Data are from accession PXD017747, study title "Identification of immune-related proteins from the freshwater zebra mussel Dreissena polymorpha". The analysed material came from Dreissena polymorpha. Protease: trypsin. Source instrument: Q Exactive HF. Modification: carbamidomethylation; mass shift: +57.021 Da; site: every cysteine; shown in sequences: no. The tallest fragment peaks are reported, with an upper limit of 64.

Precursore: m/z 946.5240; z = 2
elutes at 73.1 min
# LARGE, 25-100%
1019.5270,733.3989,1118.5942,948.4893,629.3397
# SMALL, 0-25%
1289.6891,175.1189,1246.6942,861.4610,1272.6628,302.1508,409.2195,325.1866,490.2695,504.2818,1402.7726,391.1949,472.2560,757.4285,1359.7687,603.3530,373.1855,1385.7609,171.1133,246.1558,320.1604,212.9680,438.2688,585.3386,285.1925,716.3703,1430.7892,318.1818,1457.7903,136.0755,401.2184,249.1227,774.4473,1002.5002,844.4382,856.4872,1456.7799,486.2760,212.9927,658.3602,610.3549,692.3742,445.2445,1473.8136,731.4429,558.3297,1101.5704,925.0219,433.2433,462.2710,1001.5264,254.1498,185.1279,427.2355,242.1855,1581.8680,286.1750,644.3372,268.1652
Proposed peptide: VAFTALK[Carbamyl]VASQPNIYAR (probable, 90%)
Molecular formula: C86H138N24O24 | Share of listed intensity explained: 82% | Bond coverage: 13 of 16 | Protein match: C1q domain-containing protein (DPMN_101474, A0A9D4LJE6) | Location: 131-147 | Taxon: Dreissena polymorpha | Measured neutral mass: 1891.033 Da | Stretches of unproven order: V1-A2, P12-I14
Annotated peaks: 175.1189 = y1; 246.1558 = y2; 409.2195 = y3; 733.3989 = y6; 861.4610 = y7; 948.4893 = y8; 1019.5270 = y9; 1118.5942 = y10; 1289.6891 = y11; 1402.7726 = y12; 1473.8136 = y13; 171.1133 = b2; 318.1818 = b3; 490.2695 = b5; 603.3530 = b6; 774.4473 = b7; 716.3703 = y6-NH3; 844.4382 = y7-NH3; 1001.5264 = y9-H2O; 1002.5002 = y9-NH3; 1101.5704 = y10-NH3; 1272.6628 = y11-NH3; 1385.7609 = y12-NH3; 1456.7799 = y13-NH3; 401.2184 = b4-H2O; 472.2560 = b5-H2O; 585.3386 = b6-H2O; 757.4285 = b7-NH3; 856.4872 = b8-NH3; 462.2710 = a5; 185.1279 = int AL; 249.1227 = int FT; 268.1652 = int TAL-H2O; 285.1925 = int LK[Carbamyl]; 286.1750 = int TAL; 302.1508 = int AFT-H2O; 320.1604 = int AFT; 325.1866 = int PNI; 391.1949 = int NIY; 433.2433 = int FTAL; 136.0755 = Y immonium; 1457.7903 = y13-NH3 isotope